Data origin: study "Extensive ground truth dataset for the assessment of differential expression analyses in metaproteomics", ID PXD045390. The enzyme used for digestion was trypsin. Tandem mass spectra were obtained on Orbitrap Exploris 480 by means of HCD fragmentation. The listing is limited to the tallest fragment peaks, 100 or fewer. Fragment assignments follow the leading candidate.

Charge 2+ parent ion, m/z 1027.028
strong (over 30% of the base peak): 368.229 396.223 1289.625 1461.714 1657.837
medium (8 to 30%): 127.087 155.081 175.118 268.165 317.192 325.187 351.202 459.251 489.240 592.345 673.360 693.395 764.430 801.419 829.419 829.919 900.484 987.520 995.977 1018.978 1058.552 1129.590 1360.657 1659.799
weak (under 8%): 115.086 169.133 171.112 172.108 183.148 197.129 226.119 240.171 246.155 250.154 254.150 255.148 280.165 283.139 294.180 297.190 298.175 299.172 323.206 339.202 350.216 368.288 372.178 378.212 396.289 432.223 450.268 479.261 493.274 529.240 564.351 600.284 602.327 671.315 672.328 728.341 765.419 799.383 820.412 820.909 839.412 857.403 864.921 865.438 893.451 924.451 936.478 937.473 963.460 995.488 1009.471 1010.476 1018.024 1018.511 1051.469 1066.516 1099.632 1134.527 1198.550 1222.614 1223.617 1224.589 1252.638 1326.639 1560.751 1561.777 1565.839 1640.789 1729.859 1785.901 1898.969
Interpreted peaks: 175.12 = y1, 246.16 = y2, 317.19 = y3, 432.22 = y4, 489.24 = y5, 602.33 = y6, 673.36 = y7, 801.42 = y8, 900.48 = y9, 987.52 = y10, 1058.55 = y11, 1129.59 = y12, 1289.63 = y13, 1360.66 = y14, 1461.71 = y15, 1560.75 = y16, 1657.84 = y17, 829.42 = y17++, 1785.90 = y19, 893.45 = y19++, 1898.97 = y20, 155.08 = b2, 268.17 = b3, 325.19 = b4, 396.22 = b5, 493.27 = b6, 592.35 = b7, 693.40 = b8, 764.43 = b9, 924.45 = b10, 995.49 = b11, 1066.52 = b12, 1252.64 = b14, 672.33 = y14-NH3++, 1640.79 = y17-NH3, 820.41 = y17-H2O++, 820.91 = y17-NH3++, 250.15 = b3-H2O, 378.21 = b5-H2O, 127.09 = a2, 240.17 = a3, 297.19 = a4, 368.23 = a5, 564.35 = a7, 1018.02 = prec-H2O++, 1018.51 = prec-NH3++, 169.13 = PV-CO internal, 171.11 = LG internal, 197.13 = PV internal, 226.12 = GAP internal, 280.17 = PVT-H2O internal, 298.18 = PVT internal, 299.17 = VQA internal, 339.20 = PLGA internal, 529.24 = PVTAC[+57.0215] internal, 600.28 = PVTAC[+57.0215]A internal, 829.92 = y17++ iso1
What it could be:
1. GPLGAPVTAC[+57.0215]AASVQAIGDAAR | confident
Calculated mass: 2052.0422 Da
Intensity explained: 79%
Bond coverage: 20 of 21
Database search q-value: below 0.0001